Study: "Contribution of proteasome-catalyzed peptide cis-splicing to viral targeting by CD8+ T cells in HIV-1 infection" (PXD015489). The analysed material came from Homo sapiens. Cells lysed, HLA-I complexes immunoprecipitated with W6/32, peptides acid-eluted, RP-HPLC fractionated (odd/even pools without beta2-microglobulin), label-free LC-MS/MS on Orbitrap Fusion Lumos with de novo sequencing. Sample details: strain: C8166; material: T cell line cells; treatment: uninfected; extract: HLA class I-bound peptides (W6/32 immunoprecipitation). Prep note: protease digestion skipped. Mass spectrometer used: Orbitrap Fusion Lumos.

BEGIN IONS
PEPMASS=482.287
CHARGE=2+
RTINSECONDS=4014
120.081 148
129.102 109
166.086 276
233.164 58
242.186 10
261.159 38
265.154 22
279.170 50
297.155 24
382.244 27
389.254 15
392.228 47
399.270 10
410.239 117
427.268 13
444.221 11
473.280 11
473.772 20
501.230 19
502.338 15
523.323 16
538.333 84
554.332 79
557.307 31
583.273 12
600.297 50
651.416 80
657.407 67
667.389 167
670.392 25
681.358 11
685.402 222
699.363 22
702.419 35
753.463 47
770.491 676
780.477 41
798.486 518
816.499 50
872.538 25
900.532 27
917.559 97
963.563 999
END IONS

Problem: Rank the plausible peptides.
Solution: [Gln->pyro-Glu]-QGKLKFLF, probability 99%

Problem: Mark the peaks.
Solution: F immonium (120.08), y_1+ (166.09), internal KL (242.19), b_5-NH3++ (261.16), y_2+ (279.17), b_3+ (297.16), a_4+ (382.24), internal LKF (389.25), b_4-H2O+ (392.23), b_4+ (410.24), precursor-H2O++ (473.28), precursor-NH3++ (473.77), internal LKFL (502.34), b_5+ (538.33), y_4+ (554.33), a_6+ (657.41), b_6-H2O+ (667.39), b_6+ (685.40), a_7+ (770.49), b_7-H2O+ (780.48), b_7+ (798.49), precursor+ (963.56)